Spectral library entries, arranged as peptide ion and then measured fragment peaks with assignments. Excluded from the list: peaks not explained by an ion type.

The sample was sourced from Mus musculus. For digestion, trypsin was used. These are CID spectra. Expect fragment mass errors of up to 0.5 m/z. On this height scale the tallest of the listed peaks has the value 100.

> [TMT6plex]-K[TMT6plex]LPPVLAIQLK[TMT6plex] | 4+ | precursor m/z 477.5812
376.3|100 "y1"
589.4|54 "b7^2+"
489.3|25 "y2"
377.2|21 "y1 isotope"
645.8|18 "b8^2+"
710.3|14 "b9^2+"
617.2|13 "y3"
490.2|4 "y2 isotope"
618.2|2 "y3 isotope"
Certainty: very high, 99%

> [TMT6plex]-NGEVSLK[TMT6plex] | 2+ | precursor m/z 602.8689
594.1|100 "parent-H2O^2+"
576.3|39 "y3"
530.2|31 "b3"
675.3|25 "y4"
376.2|24 "y1"
629.1|21 "b4"
861.6|21 "y6"
489.2|17 "y2"
577.5|13 "y3 isotope"
344.2|11 "b1"
716.2|10 "b5"
829.2|10 "b6"
401.2|5 "b2"
377.1|5 "y1 isotope"
531.3|4 "b3 isotope"
502.2|3 "a3"
676.4|3 "y4 isotope"
316.2|3 "a1"
830.2|3 "b6 isotope"
Certainty: very high, 99%